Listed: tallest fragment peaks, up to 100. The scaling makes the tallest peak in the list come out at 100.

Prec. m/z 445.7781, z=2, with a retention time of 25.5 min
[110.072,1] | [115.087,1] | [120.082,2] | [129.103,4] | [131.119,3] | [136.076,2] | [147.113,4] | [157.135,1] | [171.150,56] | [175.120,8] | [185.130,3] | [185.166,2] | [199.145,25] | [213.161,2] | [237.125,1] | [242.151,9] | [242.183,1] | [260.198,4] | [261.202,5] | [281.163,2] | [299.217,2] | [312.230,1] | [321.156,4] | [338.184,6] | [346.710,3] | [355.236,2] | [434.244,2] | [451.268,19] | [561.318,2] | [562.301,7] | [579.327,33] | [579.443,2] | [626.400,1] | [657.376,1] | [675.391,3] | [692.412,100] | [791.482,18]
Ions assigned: y1 (147.113) | y4 (579.327) | y5 (692.412) | y5 2+ (346.710) | y6 (791.482) | b2 (199.145) | b3 (312.230) | y1-H2O (129.103) | y4-H2O (561.318) | y4-NH3 (562.301) | y4-H2O 2+ (281.163) | y5-NH3 (675.391) | a2 (171.150) | internal VL-CO (185.166) | internal VL (213.161) | imm. F (120.082)
Ranking: {"VVLFERK": "highly likely, 95%"}
Mods: none
Chemical formula: C42H71N11O10
Calculated mass: 889.5385 Da
Bond coverage: 4 of 6
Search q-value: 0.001
Protein match: Thiamine thiazole synthase (thi4, A0A1M6K7G9)
Protein positions: 51-57
Measured neutral mass: 889.542 Da

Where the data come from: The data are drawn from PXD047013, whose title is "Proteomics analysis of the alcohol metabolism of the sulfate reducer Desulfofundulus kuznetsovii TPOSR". This sample is of Desulfofundulus sp. TPOSR origin. Sample conditions: strain: TPOSR (DSM 110707); genome: GCF_011393055.1; material: cells; treatment: lactate (20 mM) as electron donor; time: mid-exponential phase. Proteolysis was carried out with trypsin. The peptide ions were fragmented by HCD; the mass spectrometer was Orbitrap Exploris 480.